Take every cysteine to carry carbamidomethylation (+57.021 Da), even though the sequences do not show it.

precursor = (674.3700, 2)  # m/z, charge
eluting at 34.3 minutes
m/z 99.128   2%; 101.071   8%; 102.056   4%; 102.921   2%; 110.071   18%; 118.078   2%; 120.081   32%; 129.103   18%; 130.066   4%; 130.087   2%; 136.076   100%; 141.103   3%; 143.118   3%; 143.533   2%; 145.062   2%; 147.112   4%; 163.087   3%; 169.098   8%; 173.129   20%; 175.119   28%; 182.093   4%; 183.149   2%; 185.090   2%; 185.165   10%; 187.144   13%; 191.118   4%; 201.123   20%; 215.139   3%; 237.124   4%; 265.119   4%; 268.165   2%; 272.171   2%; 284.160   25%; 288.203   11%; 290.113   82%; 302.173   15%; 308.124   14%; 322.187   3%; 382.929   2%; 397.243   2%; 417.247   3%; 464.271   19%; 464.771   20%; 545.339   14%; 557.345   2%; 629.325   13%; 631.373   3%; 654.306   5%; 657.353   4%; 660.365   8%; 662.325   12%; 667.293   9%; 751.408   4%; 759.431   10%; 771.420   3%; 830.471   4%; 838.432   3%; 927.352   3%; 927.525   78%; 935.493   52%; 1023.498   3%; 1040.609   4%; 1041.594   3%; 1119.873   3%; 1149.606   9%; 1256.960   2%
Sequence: [Carbamyl]-TYLPAVDEKLR
Match probability: 99%
Modified residues: carbamylation on the N-terminus
Backbone bonds with an ion: 9 of 10
Fragment annotation: {"y1 +R": 175.119, "y2 +L": 288.203, "y4 +EK": 545.339, "y5 +D": 660.365, "y6 +V": 759.431, "y7 +A": 830.471, "y8 +P": 927.525, "y8²⁺": 464.271, "y9 +L": 1040.609, "b1 +[Carbamyl]-T": 145.062, "b2 +Y": 308.124, "b2-H2O": 290.113, "int. PA-CO": 141.103, "int. PA": 169.098, "int. PAV": 268.165, "imm(E)": 102.056, "imm(Y)": 136.076, "y8²⁺ M+1": 464.771}

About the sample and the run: Sample species: Homo sapiens. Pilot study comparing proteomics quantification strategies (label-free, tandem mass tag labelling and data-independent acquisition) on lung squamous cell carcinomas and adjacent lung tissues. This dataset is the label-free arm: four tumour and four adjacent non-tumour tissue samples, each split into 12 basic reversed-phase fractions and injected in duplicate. Sample conditions: material: lung tissue; clinical group: adjacent non-tumor lung; method: label-free LC-MS/MS, Q Exactive, basic reversed-phase fractionation; fraction: bRPLC fraction 02. Protein cleavage by trypsin. Dissociation method: HCD.